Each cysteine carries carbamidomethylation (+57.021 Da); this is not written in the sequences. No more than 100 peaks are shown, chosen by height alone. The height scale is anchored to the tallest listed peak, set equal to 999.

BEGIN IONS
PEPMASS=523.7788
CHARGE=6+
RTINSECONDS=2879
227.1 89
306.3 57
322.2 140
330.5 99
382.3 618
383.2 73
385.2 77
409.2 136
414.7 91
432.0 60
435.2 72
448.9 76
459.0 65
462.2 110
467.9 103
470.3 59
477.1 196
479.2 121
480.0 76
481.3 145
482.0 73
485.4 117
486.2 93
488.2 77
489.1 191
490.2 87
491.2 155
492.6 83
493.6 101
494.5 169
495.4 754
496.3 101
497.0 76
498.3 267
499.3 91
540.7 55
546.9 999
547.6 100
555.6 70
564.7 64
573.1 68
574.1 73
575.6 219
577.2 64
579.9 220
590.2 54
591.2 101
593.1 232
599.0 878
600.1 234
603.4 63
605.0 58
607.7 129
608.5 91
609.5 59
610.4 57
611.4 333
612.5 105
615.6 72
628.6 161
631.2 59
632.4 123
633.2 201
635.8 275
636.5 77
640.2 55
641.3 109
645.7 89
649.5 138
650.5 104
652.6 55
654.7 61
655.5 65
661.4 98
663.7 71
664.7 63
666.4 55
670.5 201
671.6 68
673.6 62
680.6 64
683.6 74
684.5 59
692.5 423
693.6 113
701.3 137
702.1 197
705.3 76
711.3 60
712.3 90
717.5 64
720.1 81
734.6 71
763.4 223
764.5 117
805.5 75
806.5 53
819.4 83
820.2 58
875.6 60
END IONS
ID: RDILITQM(ox)GTAQGVGLKPGPVPEPGAEPHR - confident
PTMs: oxidation on M8 | Calculated mass: 3136.6452 Da | Error: -5.1 ppm | Cleavages seen: 11 of 29 | Protein: Protein bassoon (Bsn, O88737) | Protein positions: 1819-1848 | Organism: Mus musculus | Measured neutral mass: 3136.629 Da
Annotated peaks: [(382.3, "y7²⁺"), (385.2, "b3"), (409.2, "y3"), (481.3, "b4-NH3"), (494.5, "b8²⁺"), (495.4, "y9²⁺"), (498.3, "b4"), (499.3, "b4 iso1"), (546.9, "y16³⁺"), (599.0, "y18³⁺"), (611.4, "b5"), (612.5, "b5 iso1"), (666.4, "y6"), (670.5, "y13²⁺"), (763.4, "y7"), (764.5, "y7 iso1")]

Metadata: The study covers Mus musculus and Rattus norvegicus. Sample details: material: brain membrane fraction; treatment: affinity purification with anti-NRX1A; method: Orbitrap Elite, CID top10. The protease used was trypsin. Fragmentation type: CID. The fragment scans are low resolution (about ±0.5 m/z).